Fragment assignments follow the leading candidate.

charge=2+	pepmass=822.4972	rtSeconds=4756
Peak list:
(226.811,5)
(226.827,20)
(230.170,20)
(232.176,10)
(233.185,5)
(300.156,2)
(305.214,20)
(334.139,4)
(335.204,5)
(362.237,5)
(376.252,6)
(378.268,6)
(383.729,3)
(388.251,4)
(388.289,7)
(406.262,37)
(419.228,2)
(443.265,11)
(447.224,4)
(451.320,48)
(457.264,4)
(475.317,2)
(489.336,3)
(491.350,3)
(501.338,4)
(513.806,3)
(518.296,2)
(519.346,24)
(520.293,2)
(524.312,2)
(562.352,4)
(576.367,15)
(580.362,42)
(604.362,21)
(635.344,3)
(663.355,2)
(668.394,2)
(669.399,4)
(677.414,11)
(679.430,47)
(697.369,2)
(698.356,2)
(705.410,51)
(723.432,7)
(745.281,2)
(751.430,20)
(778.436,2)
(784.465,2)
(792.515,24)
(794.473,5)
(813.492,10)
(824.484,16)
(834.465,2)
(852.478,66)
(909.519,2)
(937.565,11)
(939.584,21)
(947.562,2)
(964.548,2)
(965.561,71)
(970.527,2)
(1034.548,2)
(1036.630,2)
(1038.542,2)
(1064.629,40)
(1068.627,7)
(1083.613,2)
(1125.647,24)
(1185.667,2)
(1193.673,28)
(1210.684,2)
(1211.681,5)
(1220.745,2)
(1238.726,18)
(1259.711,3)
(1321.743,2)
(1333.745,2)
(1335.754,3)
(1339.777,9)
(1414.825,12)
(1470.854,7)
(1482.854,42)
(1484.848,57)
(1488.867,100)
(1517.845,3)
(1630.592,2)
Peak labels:
451.32 → y1+
580.36 → y2+
679.43 → y3+
792.52 → y4+
939.58 → y5+
1068.63 → y6+
1125.65 → y7+
1238.73 → y8+
406.26 → b1+
519.35 → b2+
576.37 → b3+
705.41 → b4+
852.48 → b5+
965.56 → b6+
1064.63 → b7+
1193.67 → b8+
562.35 → y2-H2O+
388.25 → y4-NH3++
501.34 → b2-H2O+
834.47 → b5-H2O+
378.27 → a1+
491.35 → a2+
677.41 → a4+
824.48 → a5+
937.57 → a6+
1036.63 → a7+
813.49 → precursor-H2O++
300.16 → LGE internal
334.14 → GEF internal
447.22 → LGEF internal
305.21 → intact tag
Putative peptide: (+304.21)-TLGEFIVEK(+304.21)
Estimated confidence: confident
PTMs: a TMTpro tag on the N-terminus and a TMTpro tag on K9
Calculated monoisotopic mass: 1642.9791 Da
Share of listed intensity explained: 59%
Bonds covered: 8 of 8
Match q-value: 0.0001
Neutral mass: 1642.980 Da
Residues the ladder does not order: none

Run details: The peptides come from proteins digested with trypsin. The mass spectrometer was Orbitrap Fusion Lumos.